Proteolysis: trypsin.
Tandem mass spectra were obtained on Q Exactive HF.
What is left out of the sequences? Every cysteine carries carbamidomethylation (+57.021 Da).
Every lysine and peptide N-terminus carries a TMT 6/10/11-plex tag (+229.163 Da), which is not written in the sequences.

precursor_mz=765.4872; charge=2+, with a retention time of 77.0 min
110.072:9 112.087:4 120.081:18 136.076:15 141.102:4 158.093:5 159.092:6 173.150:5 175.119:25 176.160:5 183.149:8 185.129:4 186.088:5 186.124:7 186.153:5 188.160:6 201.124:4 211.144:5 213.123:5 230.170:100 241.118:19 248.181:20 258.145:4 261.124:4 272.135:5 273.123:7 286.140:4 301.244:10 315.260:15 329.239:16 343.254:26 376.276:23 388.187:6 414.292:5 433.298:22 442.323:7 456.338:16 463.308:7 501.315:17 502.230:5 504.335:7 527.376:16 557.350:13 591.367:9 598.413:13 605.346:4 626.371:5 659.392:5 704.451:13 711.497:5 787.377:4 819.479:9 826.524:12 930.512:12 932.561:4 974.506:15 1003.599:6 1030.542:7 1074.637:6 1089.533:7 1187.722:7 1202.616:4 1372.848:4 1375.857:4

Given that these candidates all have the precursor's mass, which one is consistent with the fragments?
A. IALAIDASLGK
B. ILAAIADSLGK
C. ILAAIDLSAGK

C, which is ILAAIDLSAGK. How many b and y ions match? 13 for A, 12 for B and 16 for C.

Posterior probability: 0.99
Labelled peaks: tag ion (230.170), a1 (315.260), b1 (343.254), y1 (376.276), y2 (433.298), b2 (456.338), y3 (504.335), b3 (527.376), y4 (591.367), b4 (598.413), y5 (704.451), b5 (711.497), y6 (819.479), b6 (826.524), y7 (932.561), y8 (1003.599), y9 (1074.637), y10 (1187.722)